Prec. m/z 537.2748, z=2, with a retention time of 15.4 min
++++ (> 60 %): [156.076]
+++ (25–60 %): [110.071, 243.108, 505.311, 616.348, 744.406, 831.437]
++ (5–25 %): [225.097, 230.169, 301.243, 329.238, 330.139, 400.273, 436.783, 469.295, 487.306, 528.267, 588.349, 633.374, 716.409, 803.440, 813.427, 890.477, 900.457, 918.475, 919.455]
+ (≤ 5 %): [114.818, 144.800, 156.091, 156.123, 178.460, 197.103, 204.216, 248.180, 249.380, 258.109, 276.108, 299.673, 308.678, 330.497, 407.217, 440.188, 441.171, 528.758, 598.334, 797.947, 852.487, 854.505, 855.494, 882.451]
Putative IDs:
1. (tmt)-VASEQSSH (confidence 0.99)
Elemental formula: C41[13C]4H73N12[15N]O17
Precursor mass error: -0.1 ppm
Intensity explained: 78%
Bond coverage: 7 of 7
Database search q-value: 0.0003
Source protein: Cytochrome b-c1 complex subunit 1, mitochondrial (Uqcrc1, Q9CZ13)
Species: Mus musculus
Observed mass: 1072.535 Da
Specificity: one end was not made by the enzyme
Annotated peaks: 110.071: immonium H, 156.076: y1, 225.097: y2-H2O, 230.169: intact tag, 243.108: y2, 258.109: internal EQ, 301.243: a1, 329.238: b1, 330.139: y3, 400.273: b2, 440.188: y4-H2O, 441.171: y4-NH3, 469.295: b3-H2O, 487.306: b3, 528.267: precursor-H2O++, 528.758: precursor-NH3++, 588.349: a4, 598.334: b4-H2O, 616.348: b4, 716.409: a5, 744.406: b5, 803.440: a6, 813.427: b6-H2O, 831.437: b6, 890.477: a7, 900.457: b7-H2O, 918.475: b7

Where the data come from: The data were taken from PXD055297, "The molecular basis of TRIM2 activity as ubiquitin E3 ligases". Species listed for the study: Homo sapiens and Mus musculus. Protease for the digest: trypsin. Spectra were acquired by HCD fragmentation.